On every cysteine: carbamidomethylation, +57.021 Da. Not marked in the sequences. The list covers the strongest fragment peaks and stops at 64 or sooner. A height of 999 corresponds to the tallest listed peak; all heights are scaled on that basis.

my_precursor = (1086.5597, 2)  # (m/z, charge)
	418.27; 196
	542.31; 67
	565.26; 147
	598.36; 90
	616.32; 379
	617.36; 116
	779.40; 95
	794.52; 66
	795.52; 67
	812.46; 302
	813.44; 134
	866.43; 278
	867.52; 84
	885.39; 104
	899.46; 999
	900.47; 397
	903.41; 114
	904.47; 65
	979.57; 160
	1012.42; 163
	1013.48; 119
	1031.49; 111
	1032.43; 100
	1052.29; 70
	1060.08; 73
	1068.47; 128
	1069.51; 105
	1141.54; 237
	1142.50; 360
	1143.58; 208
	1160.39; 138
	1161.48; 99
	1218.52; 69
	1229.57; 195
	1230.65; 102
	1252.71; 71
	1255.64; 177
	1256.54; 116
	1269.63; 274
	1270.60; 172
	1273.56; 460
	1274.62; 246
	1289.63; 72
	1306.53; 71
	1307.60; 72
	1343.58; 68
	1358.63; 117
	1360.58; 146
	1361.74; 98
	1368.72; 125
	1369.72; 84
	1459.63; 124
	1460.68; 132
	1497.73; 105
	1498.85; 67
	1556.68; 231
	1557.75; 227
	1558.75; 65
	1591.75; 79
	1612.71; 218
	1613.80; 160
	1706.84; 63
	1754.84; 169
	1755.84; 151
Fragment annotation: 418.27 y4, 542.31 b5-18, 598.36 y6-18, 616.32 y6, 617.36 y6 isotope, 794.52 y8-18, 795.52 y8-17, 812.46 y8, 813.44 y8 isotope, 885.39 b8-18, 899.46 y9, 900.47 y9 isotope, 903.41 b8, 904.47 b8 isotope, 1012.42 y10, 1031.49 b9, 1141.54 y11, 1142.50 b10-18, 1143.58 b10-18 isotope, 1160.39 b10, 1161.48 b10 isotope, 1252.71 y12-17, 1255.64 b11-18, 1269.63 y12, 1270.60 y12 isotope, 1273.56 b11, 1274.62 b11 isotope, 1343.58 b12-17, 1360.58 b12, 1361.74 b12 isotope, 1368.72 y13, 1369.72 y13 isotope, 1497.73 y14, 1498.85 y14 isotope, 1556.68 b14, 1557.75 b14 isotope, 1612.71 y15, 1613.80 y15 isotope, 1754.84 b16, 1755.84 b16 isotope
Likeliest peptide: EFGLIDQ[Deamidated]VQEISPVPTPSKS
How sure: probable, 95%
Runners-up: n/a
PTMs: deamidation on Q7 | Precursor mass error: +2.3 ppm | Explained intensity: 74% | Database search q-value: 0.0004 | Observed mass: 2171.105 Da | Order taken from the database: E1-I5, P13-V14, P15-T16, P17-S20

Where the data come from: Taxon: Magallana gigas. Cleavage enzyme: trypsin. Low-resolution MS/MS; allow 0.5 m/z on fragment masses.